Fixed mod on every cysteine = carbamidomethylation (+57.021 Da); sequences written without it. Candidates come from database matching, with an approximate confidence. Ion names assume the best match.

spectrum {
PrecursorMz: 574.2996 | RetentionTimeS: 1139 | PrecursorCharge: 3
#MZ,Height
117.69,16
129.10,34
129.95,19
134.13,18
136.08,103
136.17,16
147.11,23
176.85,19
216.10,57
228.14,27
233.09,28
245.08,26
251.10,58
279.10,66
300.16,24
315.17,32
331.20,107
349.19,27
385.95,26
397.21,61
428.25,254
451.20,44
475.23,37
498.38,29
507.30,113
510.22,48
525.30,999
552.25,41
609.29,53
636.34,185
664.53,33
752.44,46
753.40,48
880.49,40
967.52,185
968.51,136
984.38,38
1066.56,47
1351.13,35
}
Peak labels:
y1: 147.11
y3: 331.20
y4: 428.25
y5: 525.30
y8: 880.49
y9: 967.52
b7: 753.40
y1-18: 129.10
y5-18: 507.30
y6-17: 636.34
int(SQ): 216.10
int(QV): 228.14
int(VSQ): 315.17
Matches: {"RGTHTTVSQVQPPPSK at M+1": 0.80, "RGTHTTVSQ(+0.98)VQPPPSK": 0.10}
The extra dalton could be deamidation or an isotope peak.
Protein: NCK-interacting protein with SH3 domain (NCKIPSD, Q9NZQ3); Residues: 249-264; Precursor neutral mass: 1719.877 Da (M+1 peak)

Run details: Organism(s): Homo sapiens. Digest: trypsin. Dissociation method: HCD.